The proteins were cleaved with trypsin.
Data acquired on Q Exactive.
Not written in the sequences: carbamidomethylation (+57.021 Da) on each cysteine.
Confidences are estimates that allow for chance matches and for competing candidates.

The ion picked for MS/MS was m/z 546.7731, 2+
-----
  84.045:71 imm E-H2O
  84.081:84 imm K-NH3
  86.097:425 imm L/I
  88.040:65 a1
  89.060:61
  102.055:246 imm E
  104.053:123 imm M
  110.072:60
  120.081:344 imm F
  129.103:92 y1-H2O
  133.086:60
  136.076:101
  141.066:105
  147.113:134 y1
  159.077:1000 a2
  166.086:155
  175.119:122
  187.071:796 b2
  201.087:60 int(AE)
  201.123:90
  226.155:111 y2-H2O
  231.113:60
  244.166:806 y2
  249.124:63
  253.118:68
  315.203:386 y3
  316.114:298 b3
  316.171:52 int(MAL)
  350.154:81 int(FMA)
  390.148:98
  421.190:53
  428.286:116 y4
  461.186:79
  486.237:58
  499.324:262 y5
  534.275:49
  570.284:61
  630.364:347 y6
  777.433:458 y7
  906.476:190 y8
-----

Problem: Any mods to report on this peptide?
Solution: Nope.

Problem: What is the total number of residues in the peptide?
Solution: Peptide length = 10 residues.

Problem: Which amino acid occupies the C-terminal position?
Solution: Residue: lysine (K).

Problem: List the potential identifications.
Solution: DAEFMALAPK (firm)

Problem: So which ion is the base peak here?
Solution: m/z 159.077 is labelled a2, which refers to the first 2 residues (DA), charge 1+, minus CO.